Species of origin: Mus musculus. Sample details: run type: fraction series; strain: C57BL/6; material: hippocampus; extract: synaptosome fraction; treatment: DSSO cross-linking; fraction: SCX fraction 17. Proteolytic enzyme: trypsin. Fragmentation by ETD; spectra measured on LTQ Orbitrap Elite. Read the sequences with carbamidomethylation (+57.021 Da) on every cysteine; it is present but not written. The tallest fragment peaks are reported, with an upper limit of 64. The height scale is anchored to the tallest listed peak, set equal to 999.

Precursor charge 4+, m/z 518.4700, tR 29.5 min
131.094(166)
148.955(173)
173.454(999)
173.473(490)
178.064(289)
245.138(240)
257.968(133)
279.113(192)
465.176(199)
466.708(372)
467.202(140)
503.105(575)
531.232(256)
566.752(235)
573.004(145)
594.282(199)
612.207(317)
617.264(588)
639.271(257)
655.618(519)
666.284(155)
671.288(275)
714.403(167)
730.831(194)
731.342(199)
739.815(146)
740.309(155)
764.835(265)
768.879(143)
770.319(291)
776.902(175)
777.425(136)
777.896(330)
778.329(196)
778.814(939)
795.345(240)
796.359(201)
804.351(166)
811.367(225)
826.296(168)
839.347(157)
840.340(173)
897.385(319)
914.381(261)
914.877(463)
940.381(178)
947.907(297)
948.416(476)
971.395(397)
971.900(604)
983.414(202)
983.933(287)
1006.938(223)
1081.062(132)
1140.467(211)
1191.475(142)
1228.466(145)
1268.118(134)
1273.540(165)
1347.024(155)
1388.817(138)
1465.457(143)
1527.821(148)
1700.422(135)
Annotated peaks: c17++ isotope at 971.900, z11++ at 617.264, z17++ isotope at 948.416, c16++ isotope at 914.877, c17++ at 971.395, z8++ at 466.708, z16++ at 897.385, c5+ at 612.207, z17++ at 947.907, c1+ at 178.064, c16++ at 914.381, c11++ at 639.271, z9++ at 531.232, z2+ at 245.138, z7+ at 795.345, z10++ at 566.752, y7+ at 811.367, c10+ at 1140.467, z7+H+ at 796.359, c4+ at 465.176, z5+ at 594.282, z13++ at 730.831, c2+ at 279.113, c8+ at 940.381, z1+ at 131.094, z14++ at 804.351, c7+ at 839.347, c13++ at 739.815
Candidate sequences:
1. CTADM(+15.99)NITAEHSNHPDNK (99%)
Precursor mass error: -1.1 ppm; Share of listed intensity explained: 46%; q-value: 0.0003; Source protein: Receptor-type tyrosine-protein phosphatase gamma (Ptprg, Q05909); Residues: 855-872; Measured neutral mass: 2069.851 Da; Residues whose order the peaks leave open: A3-D4, N6-I7, S12-N13, H14-D16